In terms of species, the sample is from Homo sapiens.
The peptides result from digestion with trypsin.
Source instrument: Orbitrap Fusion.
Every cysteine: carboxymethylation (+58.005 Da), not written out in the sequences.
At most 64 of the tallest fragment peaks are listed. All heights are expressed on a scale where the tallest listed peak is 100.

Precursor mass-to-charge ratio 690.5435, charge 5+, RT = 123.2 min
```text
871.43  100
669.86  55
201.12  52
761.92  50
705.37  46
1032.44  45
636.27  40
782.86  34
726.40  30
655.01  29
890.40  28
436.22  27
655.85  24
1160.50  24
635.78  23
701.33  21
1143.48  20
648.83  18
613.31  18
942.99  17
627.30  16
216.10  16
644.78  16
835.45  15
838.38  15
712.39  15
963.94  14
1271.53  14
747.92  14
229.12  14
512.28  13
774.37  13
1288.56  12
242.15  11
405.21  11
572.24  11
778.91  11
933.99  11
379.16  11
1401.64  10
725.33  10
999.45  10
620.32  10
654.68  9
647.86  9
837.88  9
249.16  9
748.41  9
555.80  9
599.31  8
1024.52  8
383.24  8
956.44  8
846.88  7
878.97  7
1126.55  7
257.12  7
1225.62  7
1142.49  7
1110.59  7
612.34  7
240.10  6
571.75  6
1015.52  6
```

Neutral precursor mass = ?
M = (m/z − 1.00728) × 5 = 3447.681 Da.

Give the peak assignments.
{"383.24": "y3", "512.28": "y4", "627.30": "y5", "774.37": "y6", "871.43": "y7", "436.22": "y7²⁺", "1032.44": "y8", "1160.50": "y9", "1288.56": "y10", "644.78": "y10²⁺", "1401.64": "y11", "701.33": "y11²⁺", "782.86": "y12²⁺", "846.88": "y13²⁺", "890.40": "y14²⁺", "963.94": "y15²⁺", "999.45": "y16²⁺", "229.12": "b2", "956.44": "b8", "1126.55": "b10", "1225.62": "b11", "613.31": "b11²⁺", "669.86": "b12²⁺", "726.40": "b13²⁺", "761.92": "b14²⁺", "835.45": "b15²⁺", "878.97": "b16²⁺", "942.99": "b17²⁺", "1024.52": "b18²⁺", "1142.49": "y9-H2O", "1143.48": "y9-NH3", "571.75": "y9-H2O²⁺", "572.24": "y9-NH3²⁺", "1271.53": "y10-NH3", "635.78": "y10-H2O²⁺", "636.27": "y10-NH3²⁺", "837.88": "y13-H2O²⁺", "838.38": "y13-NH3²⁺", "933.99": "b17-H2O²⁺", "1015.52": "b18-H2O²⁺", "201.12": "a2", "216.10": "internal SQ", "242.15": "internal LQ", "257.12": "internal QQ", "379.16": "internal SQY", "405.21": "internal QYL", "725.33": "internal PFDEHV"}

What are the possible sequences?
DLGEEHFKGLVLIAFSQYLQQCPFDEHVK [0.99]

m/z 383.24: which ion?
At m/z 383.24: y3, corresponding to the last 3 residues (HVK), charge 1+.

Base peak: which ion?
The ion observed at m/z 871.43 is y7. It represents the last 7 residues (PFDEHVK), charge 1+.

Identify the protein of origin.
Albumin (ALB, P02769, Bos taurus), residues 37 to 65.